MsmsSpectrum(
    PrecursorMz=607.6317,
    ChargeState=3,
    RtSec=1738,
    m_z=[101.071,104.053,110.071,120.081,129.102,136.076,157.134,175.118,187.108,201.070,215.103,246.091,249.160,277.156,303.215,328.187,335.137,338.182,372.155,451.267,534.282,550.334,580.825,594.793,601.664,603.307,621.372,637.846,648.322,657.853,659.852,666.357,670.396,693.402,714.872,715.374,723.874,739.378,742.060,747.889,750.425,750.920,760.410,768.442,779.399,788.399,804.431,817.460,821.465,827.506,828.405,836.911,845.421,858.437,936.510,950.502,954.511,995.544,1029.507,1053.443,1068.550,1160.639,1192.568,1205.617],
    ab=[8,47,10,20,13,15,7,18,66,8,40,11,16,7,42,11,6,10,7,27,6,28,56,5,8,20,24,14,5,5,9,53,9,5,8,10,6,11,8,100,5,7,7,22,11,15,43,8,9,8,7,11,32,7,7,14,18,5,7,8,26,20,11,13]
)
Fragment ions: 101.07 is Q immonium | 104.05 is M immonium | 110.07 is H immonium | 120.08 is F immonium | 136.08 is Y immonium | 175.12 is y1+ | 246.09 is b2+ | 338.18 is y2+ | 372.16 is internal-NEQ | 451.27 is y3+ | 550.33 is y4+ | 594.79 is y10-NH3++ | 603.31 is y10++ | 621.37 is y5+ | 659.85 is y11++ | 714.87 is y12-H2O++ | 715.37 is y12-H2O++ isotope | 723.87 is y12++ | 768.44 is y6+ | 779.40 is y13-H2O++ | 788.40 is y13++ | 836.91 is y14-NH3++ | 845.42 is y14++ | 954.51 is y8+ | 1053.44 is b9+ | 1068.55 is y9+ | 1205.62 is y10+
Suggested sequence: MNEQLHNGEFAVLYR [high]
Modifications: none
Elemental formula: C80H121N23O24S
Monoisotopic mass: 1819.8676 Da
Error: +3.1 ppm
Cleavages seen: 13 of 14
Protein: DNA 3'-5' helicase (Celly_2771, F0RB11)
Location: 347-361
Order taken from the database: G8-E9

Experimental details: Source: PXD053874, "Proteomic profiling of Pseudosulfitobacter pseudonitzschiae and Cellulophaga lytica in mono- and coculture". The study's record names Cellulophaga lytica and Pseudosulfitobacter pseudonitzschiae. Experimental condition: material: cells from agar colonies; medium: RMAR agar (1.2% agar). Protease for the digest: trypsin. Note that the data were acquired on Orbitrap Exploris 480 with HCD fragmentation.